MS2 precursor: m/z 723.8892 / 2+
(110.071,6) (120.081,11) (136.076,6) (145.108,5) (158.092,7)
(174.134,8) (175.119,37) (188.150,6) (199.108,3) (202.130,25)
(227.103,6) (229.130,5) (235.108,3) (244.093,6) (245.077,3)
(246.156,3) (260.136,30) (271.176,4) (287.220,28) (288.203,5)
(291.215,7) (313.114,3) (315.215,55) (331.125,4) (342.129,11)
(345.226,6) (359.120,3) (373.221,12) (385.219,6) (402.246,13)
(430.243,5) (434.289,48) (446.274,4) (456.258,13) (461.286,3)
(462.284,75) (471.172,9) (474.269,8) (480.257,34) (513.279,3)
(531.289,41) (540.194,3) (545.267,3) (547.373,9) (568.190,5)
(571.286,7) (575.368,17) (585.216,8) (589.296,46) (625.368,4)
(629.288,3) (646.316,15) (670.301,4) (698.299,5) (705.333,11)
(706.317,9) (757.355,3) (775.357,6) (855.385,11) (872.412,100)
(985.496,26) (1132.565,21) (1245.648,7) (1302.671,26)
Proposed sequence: [iTRAQ4plex]-GLFLPEDENLR (confidence 0.99)
Modified residues: an iTRAQ 4-plex tag on the N-terminus; Theoretical neutral mass: 1445.7636 Da; Error: +0.2 ppm; Matched intensity: 70%; Cleavages seen: 10 of 10; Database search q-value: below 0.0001
Assignments:
(110.071,6)[unassigned] (120.081,11)[immonium F] (136.076,6)[unassigned] (145.108,5)[intact tag] (158.092,7)[y1-NH3]
(174.134,8)[a1] (175.119,37)[y1] (188.150,6)[unassigned] (199.108,3)[internal PE-CO] (202.130,25)[b1]
(227.103,6)[internal PE] (229.130,5)[unassigned] (235.108,3)[unassigned] (244.093,6)[internal EN] (245.077,3)[internal ED]
(246.156,3)[unassigned] (260.136,30)[unassigned] (271.176,4)[y2-NH3] (287.220,28)[a2] (288.203,5)[y2]
(291.215,7)[unassigned] (313.114,3)[unassigned] (315.215,55)[b2] (331.125,4)[unassigned] (342.129,11)[internal PED]
(345.226,6)[unassigned] (359.120,3)[internal DEN] (373.221,12)[unassigned] (385.219,6)[y3-NH3] (402.246,13)[y3]
(430.243,5)[unassigned] (434.289,48)[a3] (446.274,4)[unassigned] (456.258,13)[unassigned] (461.286,3)[unassigned]
(462.284,75)[b3] (471.172,9)[internal PEDE] (474.269,8)[unassigned] (480.257,34)[unassigned] (513.279,3)[y4-H2O]
(531.289,41)[y4] (540.194,3)[unassigned] (545.267,3)[unassigned] (547.373,9)[a4] (568.190,5)[unassigned]
(571.286,7)[unassigned] (575.368,17)[b4] (585.216,8)[internal PEDEN] (589.296,46)[unassigned] (625.368,4)[unassigned]
(629.288,3)[y5-NH3] (646.316,15)[y5] (670.301,4)[unassigned] (698.299,5)[internal PEDENL] (705.333,11)[unassigned]
(706.317,9)[unassigned] (757.355,3)[y6-H2O] (775.357,6)[y6] (855.385,11)[y7-NH3] (872.412,100)[y7]
(985.496,26)[y8] (1132.565,21)[y9] (1245.648,7)[y10] (1302.671,26)[unassigned]

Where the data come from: Material from Mus musculus was analysed. Sample conditions: material: sperm; itraq mix: Cmtm4 knockout and wild type. The protease here was trypsin. The experiment used Q Exactive as its mass spectrometer.